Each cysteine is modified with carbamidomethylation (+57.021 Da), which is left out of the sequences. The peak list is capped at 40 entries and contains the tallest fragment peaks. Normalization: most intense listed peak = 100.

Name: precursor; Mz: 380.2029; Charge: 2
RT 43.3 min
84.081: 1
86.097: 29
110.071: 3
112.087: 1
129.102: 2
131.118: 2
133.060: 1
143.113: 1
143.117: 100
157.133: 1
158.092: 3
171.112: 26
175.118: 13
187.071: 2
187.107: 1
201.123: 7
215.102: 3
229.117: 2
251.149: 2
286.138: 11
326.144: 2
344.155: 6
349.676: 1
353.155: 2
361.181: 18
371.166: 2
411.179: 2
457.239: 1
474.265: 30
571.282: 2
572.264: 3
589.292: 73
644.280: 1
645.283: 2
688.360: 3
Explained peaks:
  175.118 y1+
  361.181 y3+
  474.265 y4+
  589.292 y5+
  688.360 y6+
  171.112 b2+
  286.138 b3+
  158.092 y1-NH3+
  344.155 y3-NH3+
  457.239 y4-NH3+
  571.282 y5-H2O+
  572.264 y5-NH3+
  143.117 a2+
  187.071 GE internal
  187.107 VD-CO internal
  201.123 DI-CO internal
  215.102 VD internal
  229.117 DI internal
  86.097 Imm-L/I
  112.087 Imm-R-NH3
First choice: AVDIGER (99%)
Elemental formula: C31H54N10O12; Theoretical neutral mass: 758.3923 Da; Error: -1.3 ppm; Matched intensity: 93%; Bonds covered: 5 of 6; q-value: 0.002; From protein: Alanine--glyoxylate aminotransferase (AGXT, P21549); Order not shown by the fragments: G5-E6

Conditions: The material is from Homo sapiens. Liver homogenised in RIPA buffer; soluble supernatant and insoluble pellet (re-extracted in RIPA) fractions; eFASP trypsin digestion; LC-MS/MS on Q Exactive Plus; MaxQuant label-free quantification. Sample details: material: liver tissue; extract: insoluble fraction (RIPA pellet re-extraction). The protease here was trypsin. For these measurements the instrument was Q Exactive Plus and fragmentation was done by HCD.